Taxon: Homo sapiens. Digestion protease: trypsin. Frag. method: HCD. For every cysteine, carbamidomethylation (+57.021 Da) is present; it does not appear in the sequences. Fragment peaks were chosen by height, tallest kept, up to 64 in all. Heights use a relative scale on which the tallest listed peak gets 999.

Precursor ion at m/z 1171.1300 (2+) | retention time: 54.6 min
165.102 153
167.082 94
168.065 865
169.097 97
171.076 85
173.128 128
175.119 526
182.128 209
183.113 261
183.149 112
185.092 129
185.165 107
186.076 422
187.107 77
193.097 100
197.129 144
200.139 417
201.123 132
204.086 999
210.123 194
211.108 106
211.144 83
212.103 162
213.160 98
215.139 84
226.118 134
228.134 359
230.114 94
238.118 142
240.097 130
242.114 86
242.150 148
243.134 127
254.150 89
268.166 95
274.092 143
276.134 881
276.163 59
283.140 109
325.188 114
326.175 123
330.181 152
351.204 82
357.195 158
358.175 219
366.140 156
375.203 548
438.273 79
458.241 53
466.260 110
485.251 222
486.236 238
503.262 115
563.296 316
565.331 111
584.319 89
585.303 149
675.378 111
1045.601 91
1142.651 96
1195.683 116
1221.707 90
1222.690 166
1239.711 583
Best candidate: QVFQVLEEQPPGTLVGTIQTR with an M+1 precursor
Confidence in the match: very likely
Formula: C104H170N28O33 | Explained intensity: 36% | Bond coverage: 9 of 20 | Taxon: Homo sapiens | Neutral mass: 2340.245 Da (M+1 peak)
Marked peaks: 1239.71 y12, 375.20 b3, 175.12 y1, 200.14 a2, 228.13 b2, 486.24 b4-NH3, 485.25 b4-H2O, 358.18 b3-NH3, 210.12 b2-H2O, 1222.69 y12-NH3, 357.20 b3-H2O, 585.30 b5-NH3, 503.26 b4, 675.38 y6, 565.33 internal PPGTLV, 211.11 b2-NH3, 1142.65 y11, 1045.60 y10, 584.32 b5-H2O, 276.16 y2